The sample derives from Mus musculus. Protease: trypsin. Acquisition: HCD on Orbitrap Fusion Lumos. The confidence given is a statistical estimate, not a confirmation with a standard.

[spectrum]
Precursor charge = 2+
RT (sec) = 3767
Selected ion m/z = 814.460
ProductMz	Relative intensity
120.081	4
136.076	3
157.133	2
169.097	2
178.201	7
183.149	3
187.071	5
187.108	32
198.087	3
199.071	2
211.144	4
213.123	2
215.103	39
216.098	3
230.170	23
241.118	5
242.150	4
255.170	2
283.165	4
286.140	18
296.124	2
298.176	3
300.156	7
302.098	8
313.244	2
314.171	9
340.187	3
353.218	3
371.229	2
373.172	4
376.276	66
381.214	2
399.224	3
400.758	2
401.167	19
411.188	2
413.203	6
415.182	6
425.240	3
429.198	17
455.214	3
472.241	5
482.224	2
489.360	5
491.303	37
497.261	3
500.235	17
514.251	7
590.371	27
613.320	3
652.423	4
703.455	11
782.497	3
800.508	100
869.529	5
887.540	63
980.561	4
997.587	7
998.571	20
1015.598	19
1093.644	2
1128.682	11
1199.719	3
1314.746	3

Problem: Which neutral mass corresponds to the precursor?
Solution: Computed: 1626.905 Da. Method: (m/z − 1.00728) × 2.

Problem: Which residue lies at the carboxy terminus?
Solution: Lysine, i.e. K.

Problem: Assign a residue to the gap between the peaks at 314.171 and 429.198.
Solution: The observed gap, 115.027, agrees with the residue mass of aspartate (D), 115.027.

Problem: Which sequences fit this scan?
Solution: DVVDALQSPLVDK(tmt)
Confidence: 0.99

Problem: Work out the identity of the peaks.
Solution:
183.149	int. PL-28
187.071	int. DA
187.108	a2
198.087	int. QS-18
211.144	int. PL
215.103	b2
216.098	int. QS
230.170	cleaved tag
242.150	int. LQ
286.140	int. VDA
298.176	int. SPL
300.156	int. DAL
314.171	b3
376.276	y1
399.224	int. VDAL
411.188	b4-18
425.240	int. PLVD
429.198	b4
472.241	a5
482.224	b5-18
491.303	y2
500.235	b5
590.371	y3
613.320	b6
703.455	y4
782.497	y5-18
800.508	y5
869.529	y6-18
887.540	y6
997.587	y7-18
998.571	y7-17
1015.598	y7
1128.682	y8
1199.719	y9
1314.746	y10

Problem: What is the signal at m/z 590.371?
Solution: m/z 590.371 = y3; the last 3 residues (VDK), charge 1+.

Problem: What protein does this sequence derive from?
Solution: Acyl-coenzyme A thioesterase 1 (Acot1, O55137), residues 291 to 303.